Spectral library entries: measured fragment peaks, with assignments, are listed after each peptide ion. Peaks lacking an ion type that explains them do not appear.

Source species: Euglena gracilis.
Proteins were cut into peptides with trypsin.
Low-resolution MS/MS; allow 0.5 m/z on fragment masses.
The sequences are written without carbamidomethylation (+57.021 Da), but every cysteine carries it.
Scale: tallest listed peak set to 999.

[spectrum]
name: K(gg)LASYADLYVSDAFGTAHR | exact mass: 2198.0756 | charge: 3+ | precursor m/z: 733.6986
- 1061.5 224 "y10+ M+1"
- 1060.5 409 "y10+"
- 977.5 269 "b8+ M+1"
- 976.5 806 "b8+"
- 962.4 368 "y9+ M+1"
- 961.4 999 "y9+"
- 922.9 360 "y17++"
- 887.4 199 "y16++"
- 875.4 319 "y8+ M+1"
- 874.4 565 "y8+"
- 863.4 412 "b7+"
- 759.4 388 "y7+"
- 727.9 166 "precursor-H2O+++"
- 689.3 231 "y6+ M+1"
- 688.3 504 "y6+"
- 659.4 208 "b5-H2O+"
- 619.8 335 "b10++"
- 612.3 231 "y11++"
- 541.3 557 "y5+"
- 530.7 283 "y10++"
- 488.7 373 "b8++"
- 481.2 241 "y9++"
- 427.2 205 "b3+"
- 383.2 224 "y3+"
How sure: very strong, 99%